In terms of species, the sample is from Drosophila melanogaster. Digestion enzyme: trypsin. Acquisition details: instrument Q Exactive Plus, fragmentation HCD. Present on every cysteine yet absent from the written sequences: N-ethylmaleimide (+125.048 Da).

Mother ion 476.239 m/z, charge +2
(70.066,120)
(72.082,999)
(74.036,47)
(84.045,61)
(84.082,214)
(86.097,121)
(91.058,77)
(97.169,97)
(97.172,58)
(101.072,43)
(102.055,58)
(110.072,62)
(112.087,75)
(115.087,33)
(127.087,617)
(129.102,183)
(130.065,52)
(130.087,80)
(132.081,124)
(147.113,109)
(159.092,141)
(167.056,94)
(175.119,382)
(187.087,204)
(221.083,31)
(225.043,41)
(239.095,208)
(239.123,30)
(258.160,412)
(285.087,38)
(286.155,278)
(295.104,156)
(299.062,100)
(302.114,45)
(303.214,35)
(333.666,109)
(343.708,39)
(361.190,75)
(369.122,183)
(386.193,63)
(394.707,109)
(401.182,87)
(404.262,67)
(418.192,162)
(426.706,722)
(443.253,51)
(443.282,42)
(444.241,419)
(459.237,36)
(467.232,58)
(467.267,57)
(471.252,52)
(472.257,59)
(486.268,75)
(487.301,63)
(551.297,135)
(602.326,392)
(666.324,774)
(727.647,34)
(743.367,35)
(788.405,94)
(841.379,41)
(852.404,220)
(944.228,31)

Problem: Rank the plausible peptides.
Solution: VWDM[Oxidation]TKR
Match probability: 99%

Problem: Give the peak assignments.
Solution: y1 = 175.119; y2 = 303.214; y3 = 404.262; y4 = 551.297; y5 = 666.324; y5^2+ = 333.666; y6 = 852.404; y6^2+ = 426.706; b2 = 286.155; b3 = 401.182; y4-CH4SO = 487.301; y5-CH4SO = 602.326; y6-CH4SO = 788.405; y6-CH4SO^2+ = 394.707; y6-NH3^2+ = 418.192; a2 = 258.160; p-CH4SO^2+ = 444.241; p-H2O^2+ = 467.232; internal WD = 302.114; immonium V = 72.082; immonium K-NH3 = 84.082; immonium R-NH3 = 112.087; immonium W = 159.092

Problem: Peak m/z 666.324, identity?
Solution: m/z 666.324 is labelled y5, which refers to the last 5 residues (DMTKR), charge 1+.

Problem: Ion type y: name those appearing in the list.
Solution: y1, y2, y3, y4, y5 and y6.

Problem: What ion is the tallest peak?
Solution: At m/z 72.082: immonium V, corresponding to the immonium ion of valine.